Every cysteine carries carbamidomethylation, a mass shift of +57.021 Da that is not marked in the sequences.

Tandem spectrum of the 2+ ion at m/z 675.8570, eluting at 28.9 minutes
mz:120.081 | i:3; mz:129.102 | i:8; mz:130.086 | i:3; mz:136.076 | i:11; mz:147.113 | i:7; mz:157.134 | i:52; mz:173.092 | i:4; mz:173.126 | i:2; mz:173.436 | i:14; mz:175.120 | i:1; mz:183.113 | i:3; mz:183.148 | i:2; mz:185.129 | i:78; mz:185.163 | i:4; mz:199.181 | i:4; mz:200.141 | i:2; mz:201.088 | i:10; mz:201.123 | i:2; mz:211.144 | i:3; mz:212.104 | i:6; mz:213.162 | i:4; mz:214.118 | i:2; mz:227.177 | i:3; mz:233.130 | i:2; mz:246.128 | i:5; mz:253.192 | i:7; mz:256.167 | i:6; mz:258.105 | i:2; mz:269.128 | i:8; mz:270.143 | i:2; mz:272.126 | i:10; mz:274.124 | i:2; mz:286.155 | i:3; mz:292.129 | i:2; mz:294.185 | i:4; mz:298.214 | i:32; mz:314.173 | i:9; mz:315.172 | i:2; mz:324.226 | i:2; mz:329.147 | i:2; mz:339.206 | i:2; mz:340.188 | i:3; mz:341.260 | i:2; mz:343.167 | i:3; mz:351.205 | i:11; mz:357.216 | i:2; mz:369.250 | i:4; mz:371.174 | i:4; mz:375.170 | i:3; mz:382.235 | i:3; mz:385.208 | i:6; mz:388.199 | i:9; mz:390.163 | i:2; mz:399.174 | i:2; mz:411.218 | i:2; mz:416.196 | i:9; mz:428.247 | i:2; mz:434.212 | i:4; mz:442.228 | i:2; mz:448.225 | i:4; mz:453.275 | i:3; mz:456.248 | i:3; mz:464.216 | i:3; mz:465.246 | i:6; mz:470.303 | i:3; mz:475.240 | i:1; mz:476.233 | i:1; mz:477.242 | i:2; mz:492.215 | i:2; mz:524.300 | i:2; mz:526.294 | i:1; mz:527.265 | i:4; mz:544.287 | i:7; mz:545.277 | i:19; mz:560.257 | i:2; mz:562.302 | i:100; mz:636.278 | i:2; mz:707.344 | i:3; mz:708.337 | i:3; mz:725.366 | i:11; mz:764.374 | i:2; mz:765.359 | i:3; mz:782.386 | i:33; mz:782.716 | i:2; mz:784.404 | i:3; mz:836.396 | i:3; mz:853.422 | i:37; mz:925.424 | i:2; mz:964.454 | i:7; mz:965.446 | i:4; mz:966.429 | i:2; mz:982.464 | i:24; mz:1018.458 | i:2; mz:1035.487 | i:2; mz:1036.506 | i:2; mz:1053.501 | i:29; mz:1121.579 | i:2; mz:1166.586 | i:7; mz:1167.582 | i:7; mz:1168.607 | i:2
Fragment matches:
y1: 147.113
y2: 294.185
y3: 351.205
y4: 465.246
y5: 562.302
y6: 725.366
y7: 782.386
y8: 853.422
y9: 982.464
y10: 1053.501
y11: 1166.586
b2: 185.129
b3: 298.214
b4: 369.250
y1-H2O: 129.102
y1-NH3: 130.086
y4-NH3: 448.225
y5-NH3: 545.277
y6-NH3: 708.337
y7-NH3: 765.359
y8-NH3: 836.396
y9-H2O: 964.454
y9-NH3: 965.446
y10-H2O: 1035.487
a2: 157.134
internal AE-CO: 173.092
internal LL-CO: 199.181
internal AE: 201.088
internal PN: 212.104
internal LL: 227.177
internal AEA: 272.126
internal AGY: 292.129
internal LAE: 314.173
internal AEAG: 329.147
internal YPN: 375.170
internal LAEA: 385.208
internal PNGF: 416.196
immonium F: 120.081
immonium Y: 136.076
y11 13C: 1167.582
Candidate peptides:
1. ALLAEAGYPNGFK	confident
Mods: none
Calculated monoisotopic mass: 1349.6980 Da
Precursor mass error: +1.1 ppm
Intensity explained: 77%
Bond coverage: 11 of 12
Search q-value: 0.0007
Source protein: ABC transporter, substrate-binding protein, family 5 (oppA3, D5RBV3)
Protein's organism: Fusobacterium nucleatum
Order not shown by the fragments: A1-L2

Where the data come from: Organism of origin: Fusobacterium nucleatum subsp. nucleatum ATCC 23726. Sample conditions: strain: ATCC 23726. Proteolysis was carried out with trypsin. Acquired on Orbitrap Fusion with HCD.